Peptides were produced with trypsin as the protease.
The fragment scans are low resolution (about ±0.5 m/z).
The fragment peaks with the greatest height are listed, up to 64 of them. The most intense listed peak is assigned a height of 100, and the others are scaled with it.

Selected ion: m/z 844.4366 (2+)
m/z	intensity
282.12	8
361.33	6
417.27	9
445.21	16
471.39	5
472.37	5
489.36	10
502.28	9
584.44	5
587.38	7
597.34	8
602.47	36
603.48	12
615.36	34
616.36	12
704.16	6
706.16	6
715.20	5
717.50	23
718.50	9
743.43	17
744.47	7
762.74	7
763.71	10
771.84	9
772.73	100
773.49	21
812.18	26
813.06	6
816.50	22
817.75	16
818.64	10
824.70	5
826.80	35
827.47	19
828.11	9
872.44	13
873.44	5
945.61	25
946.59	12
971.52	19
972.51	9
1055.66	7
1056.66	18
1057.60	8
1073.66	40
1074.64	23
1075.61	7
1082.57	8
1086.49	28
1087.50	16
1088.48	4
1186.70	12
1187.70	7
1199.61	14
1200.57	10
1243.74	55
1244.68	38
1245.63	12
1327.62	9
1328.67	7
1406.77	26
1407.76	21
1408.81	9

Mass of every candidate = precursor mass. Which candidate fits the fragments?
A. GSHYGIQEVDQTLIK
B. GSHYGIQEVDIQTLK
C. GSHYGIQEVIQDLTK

Best fit: B
In terms of matched b and y ions, the counts are 20 for A, 24 for B and 19 for C.

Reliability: secure
Interpreted peaks: 282.12 b3 | 361.33 y3 | 417.27 a4 | 445.21 b4 | 471.39 y4-H2O | 472.37 y4-NH3 | 489.36 y4 | 502.28 b5 | 584.44 y5-H2O | 587.38 a6 | 597.34 b6-H2O | 602.47 y5 | 603.48 y5 13C | 615.36 b6 | 616.36 b6 13C | 704.16 y12++ | 717.50 y6 | 718.50 y6 13C | 743.43 b7 | 744.47 b7 13C | 772.73 y13++ | 816.50 y7 | 872.44 b8 | 873.44 b8 13C | 945.61 y8 | 946.59 y8 13C | 971.52 b9 | 972.51 b9 13C | 1055.66 y9-H2O | 1056.66 y9-NH3 | 1057.60 y9-NH3 13C | 1073.66 y9 | 1074.64 y9 13C | 1086.49 b10 | 1087.50 b10 13C | 1186.70 y10 | 1187.70 y10 13C | 1199.61 b11 | 1200.57 b11 13C | 1243.74 y11 | 1244.68 y11 13C | 1327.62 b12 | 1328.67 b12 13C | 1406.77 y12 | 1407.76 y12 13C